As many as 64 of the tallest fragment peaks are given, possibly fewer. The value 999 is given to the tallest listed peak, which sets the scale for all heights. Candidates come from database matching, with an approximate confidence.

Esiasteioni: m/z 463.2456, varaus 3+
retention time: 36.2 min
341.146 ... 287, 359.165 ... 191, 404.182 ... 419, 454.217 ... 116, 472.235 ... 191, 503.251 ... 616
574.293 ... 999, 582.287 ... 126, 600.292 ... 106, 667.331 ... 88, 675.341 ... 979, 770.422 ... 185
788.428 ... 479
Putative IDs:
- DGSVLQLTAVDNR, probability 0.99
Modifications: none
Elemental formula: C57H98N18O22
Theoretical neutral mass: 1386.7103 Da
Mass error: +3.4 ppm
Bonds covered: 6 of 12
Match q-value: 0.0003
Neutral mass: 1386.715 Da
Stretches of unproven order: D1-L5, D11-R13
Annotated peaks: 341.146: b_4-H2O, 404.182: y_3, 454.217: b_5-H2O, 472.235: b_5, 503.251: y_4, 574.293: y_5, 582.287: b_6-H2O, 600.292: b_6, 675.341: y_6, 770.422: y_7-H2O, 788.428: y_7

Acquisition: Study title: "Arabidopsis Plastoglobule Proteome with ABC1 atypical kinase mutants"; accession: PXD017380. The sample was taken from Arabidopsis thaliana. Sample details: strain: Col-0; time: 2.5 weeks growth; medium: soil, 16 hour photoperiod. The proteins were cleaved with trypsin. The measurements were made on Q Exactive.